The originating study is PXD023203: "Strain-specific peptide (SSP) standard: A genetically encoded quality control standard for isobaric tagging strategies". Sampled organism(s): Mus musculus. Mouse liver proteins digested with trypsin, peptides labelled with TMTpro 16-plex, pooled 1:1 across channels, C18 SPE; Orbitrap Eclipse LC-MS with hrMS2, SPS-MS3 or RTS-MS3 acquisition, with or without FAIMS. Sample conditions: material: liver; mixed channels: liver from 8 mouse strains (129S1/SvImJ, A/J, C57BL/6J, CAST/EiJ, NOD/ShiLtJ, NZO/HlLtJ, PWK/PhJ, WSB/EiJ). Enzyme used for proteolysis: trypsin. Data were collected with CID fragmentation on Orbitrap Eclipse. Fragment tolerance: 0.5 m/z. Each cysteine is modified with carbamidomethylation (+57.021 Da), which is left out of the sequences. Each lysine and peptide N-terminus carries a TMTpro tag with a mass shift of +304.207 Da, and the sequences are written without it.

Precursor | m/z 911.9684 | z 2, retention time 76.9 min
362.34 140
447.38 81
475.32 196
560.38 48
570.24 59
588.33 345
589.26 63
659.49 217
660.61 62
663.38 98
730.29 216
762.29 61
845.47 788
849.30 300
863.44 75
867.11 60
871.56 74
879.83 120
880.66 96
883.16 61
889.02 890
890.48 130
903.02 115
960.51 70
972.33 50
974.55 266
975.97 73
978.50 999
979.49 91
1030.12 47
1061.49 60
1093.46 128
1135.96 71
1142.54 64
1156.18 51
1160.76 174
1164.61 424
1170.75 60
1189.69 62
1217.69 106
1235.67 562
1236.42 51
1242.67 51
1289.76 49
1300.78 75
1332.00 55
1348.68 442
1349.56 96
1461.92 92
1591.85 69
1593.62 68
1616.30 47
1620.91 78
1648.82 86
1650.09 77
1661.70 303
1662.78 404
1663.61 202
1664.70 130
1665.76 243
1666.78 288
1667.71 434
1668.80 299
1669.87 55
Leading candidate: GILAADESVGT(fo)MGNR
Chance of being right: 75%
What each peak is: [(362.34, "b1"), (447.38, "a2"), (475.32, "b2"), (560.38, "a3"), (570.24, "b3-H2O"), (588.33, "b3"), (659.49, "b4"), (660.61, "b4 13C"), (663.38, "y6"), (730.29, "b5"), (762.29, "y7"), (845.47, "b6"), (849.30, "y8"), (903.02, "parent-H2O^2"), (960.51, "y9-H2O"), (974.55, "b7"), (978.50, "y9"), (979.49, "y9 13C"), (1061.49, "b8"), (1093.46, "y10"), (1142.54, "b9-H2O"), (1160.76, "b9"), (1164.61, "y11"), (1189.69, "a10"), (1217.69, "b10"), (1235.67, "y12"), (1348.68, "y13"), (1349.56, "y13 13C"), (1461.92, "y14"), (1620.91, "a14"), (1648.82, "b14")]